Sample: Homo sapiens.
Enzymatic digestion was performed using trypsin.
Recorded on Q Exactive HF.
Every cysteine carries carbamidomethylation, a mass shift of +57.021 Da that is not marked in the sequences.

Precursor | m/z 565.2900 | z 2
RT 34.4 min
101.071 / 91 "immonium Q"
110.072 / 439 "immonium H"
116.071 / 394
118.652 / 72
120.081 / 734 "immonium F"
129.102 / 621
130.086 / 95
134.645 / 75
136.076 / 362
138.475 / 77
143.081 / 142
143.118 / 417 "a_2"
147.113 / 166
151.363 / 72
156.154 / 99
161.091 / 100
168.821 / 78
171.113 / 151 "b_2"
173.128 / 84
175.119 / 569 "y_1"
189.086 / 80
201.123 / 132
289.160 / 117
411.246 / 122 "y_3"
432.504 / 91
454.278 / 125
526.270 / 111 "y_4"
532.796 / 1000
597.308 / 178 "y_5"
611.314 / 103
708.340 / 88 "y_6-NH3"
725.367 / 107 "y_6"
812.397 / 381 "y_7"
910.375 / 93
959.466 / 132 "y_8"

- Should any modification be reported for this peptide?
  None.

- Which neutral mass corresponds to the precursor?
  Subtract 1.00728 from the m/z and multiply the result by 2: 1128.565 Da.

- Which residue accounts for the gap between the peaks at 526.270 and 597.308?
  The gap equals 71.038 and corresponds to alanine (A), which has a residue mass of 71.037.

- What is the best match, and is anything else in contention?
  GIFSQADVHR [near certain]